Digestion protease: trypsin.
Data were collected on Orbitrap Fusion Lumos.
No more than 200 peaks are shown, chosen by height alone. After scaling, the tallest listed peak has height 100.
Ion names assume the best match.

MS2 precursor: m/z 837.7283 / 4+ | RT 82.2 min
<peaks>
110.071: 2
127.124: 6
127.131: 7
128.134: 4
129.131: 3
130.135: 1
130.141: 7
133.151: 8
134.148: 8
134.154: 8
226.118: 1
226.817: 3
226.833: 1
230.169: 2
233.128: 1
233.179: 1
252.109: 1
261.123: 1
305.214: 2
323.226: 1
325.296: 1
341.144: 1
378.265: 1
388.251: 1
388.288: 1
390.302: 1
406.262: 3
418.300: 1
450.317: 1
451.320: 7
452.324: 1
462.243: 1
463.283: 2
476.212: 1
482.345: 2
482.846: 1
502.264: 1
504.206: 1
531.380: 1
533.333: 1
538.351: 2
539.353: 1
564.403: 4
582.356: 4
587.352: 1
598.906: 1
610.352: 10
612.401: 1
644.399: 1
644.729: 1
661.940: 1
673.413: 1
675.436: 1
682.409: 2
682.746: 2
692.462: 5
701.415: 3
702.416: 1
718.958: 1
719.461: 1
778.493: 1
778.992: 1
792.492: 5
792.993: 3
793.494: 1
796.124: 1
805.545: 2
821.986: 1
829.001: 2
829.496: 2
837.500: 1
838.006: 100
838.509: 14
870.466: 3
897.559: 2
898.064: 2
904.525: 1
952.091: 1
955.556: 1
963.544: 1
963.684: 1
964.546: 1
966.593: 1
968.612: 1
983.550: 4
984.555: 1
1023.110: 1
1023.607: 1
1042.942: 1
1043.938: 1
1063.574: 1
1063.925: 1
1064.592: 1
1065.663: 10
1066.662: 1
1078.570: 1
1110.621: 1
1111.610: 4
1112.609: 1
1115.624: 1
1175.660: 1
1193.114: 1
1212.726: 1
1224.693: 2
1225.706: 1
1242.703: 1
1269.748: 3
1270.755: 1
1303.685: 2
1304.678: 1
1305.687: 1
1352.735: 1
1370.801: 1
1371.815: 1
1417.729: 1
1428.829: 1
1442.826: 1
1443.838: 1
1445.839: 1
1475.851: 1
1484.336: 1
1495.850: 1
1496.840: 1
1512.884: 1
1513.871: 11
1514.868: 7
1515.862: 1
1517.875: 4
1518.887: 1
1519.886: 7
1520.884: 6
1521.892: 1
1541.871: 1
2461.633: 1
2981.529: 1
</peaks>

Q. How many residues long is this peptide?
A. Its length is 21 residues.

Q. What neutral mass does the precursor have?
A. From (m/z − 1.00728) × 4 we get 3346.884 Da.

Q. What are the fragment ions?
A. 451.320 y1, 538.351 y2, 701.415 y3, 963.544 y5, 1078.570 y6, 1303.685 y8, 1417.729 y9, 1193.114 y18++, 418.300 b1, 531.380 b2, 963.684 b3, 482.345 b3++, 612.401 b5++, 661.940 b6++, 718.958 b8++, 792.492 b9++, 897.559 b11++, 644.399 b12+++, 1023.110 b13++, 682.409 b13+++, 390.302 a1, 341.144 internal-PQD, 462.243 internal-PLHN, 504.206 internal-PQDY, 110.071 imm. H, 305.214 tag ion, 127.124 tag reporter, 127.131 tag reporter, 128.134 tag reporter, 129.131 tag reporter, 130.135 tag reporter, 130.141 tag reporter, 133.151 tag reporter, 134.148 tag reporter, 134.154 tag reporter, 452.324 y1 M+1, 482.846 b3++ M+1, 539.353 y2 M+1, 644.729 b12+++ M+1, 682.746 b13+++ M+1, 702.416 y3 M+1, 719.461 b8++ M+1, 792.993 b9++ M+1, 793.494 b9++ M+2, 898.064 b11++ M+1, 964.546 y5 M+1, 1023.607 b13++ M+1, 1304.678 y8 M+1, 1305.687 y8 M+2

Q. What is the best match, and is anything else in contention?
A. (tmtpro)-LLK(tmtpro)PYVGGFPLHNPQDYVYSK(tmtpro), probability 99%
Looks chimeric with: (tmtpro)-TGFPYIQLK(tmtpro) (2+, m/z 838.01): 463.283 b2, 564.403 y2, 610.352 b3, 692.462 y3, 805.545 y4, 870.466 b5, 968.612 y5, 983.550 b6, 1065.663 y6, 1111.610 b7, 1212.726 y7, 1224.693 b8, 1269.748 y8